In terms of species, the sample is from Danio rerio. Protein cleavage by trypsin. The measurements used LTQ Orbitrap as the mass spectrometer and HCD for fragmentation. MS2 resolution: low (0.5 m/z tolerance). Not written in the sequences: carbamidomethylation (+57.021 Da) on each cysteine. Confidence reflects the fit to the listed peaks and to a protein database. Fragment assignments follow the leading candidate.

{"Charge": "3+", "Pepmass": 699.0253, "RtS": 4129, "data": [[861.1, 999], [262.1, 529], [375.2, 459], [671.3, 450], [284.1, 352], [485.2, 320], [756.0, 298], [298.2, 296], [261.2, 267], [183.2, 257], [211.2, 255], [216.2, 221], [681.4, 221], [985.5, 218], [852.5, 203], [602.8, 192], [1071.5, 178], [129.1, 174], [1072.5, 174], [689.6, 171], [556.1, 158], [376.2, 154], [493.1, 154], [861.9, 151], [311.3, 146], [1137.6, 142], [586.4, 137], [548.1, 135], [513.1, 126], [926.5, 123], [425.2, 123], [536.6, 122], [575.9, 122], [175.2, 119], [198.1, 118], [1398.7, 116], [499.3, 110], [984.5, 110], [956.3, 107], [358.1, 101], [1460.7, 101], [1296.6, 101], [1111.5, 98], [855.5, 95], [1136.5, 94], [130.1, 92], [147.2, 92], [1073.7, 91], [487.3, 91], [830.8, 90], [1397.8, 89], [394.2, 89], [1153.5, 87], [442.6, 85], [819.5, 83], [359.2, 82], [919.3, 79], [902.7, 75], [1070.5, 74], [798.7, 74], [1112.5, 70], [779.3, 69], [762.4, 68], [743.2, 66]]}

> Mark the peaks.
y1-H2O (129.1), y1 (147.2), y2 (261.2), b2 (262.1), b3-NH3 or y3-H2O (358.1), b3 (375.2), b9++ (493.1), y10++ (556.1), b6-NH3 (681.4), y14++ (756.0), y16++ (861.1), y8 (926.5), b9 (984.5), y10 (1111.5), y10 isotope (1112.5), y12 (1296.6), y13 (1397.8)

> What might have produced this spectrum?
1) M[+15.9949]NLPILTANANHQLTADNK [0.99]

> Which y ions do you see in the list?
y1, y2, y8, y10, y12, y13, y14 and y16.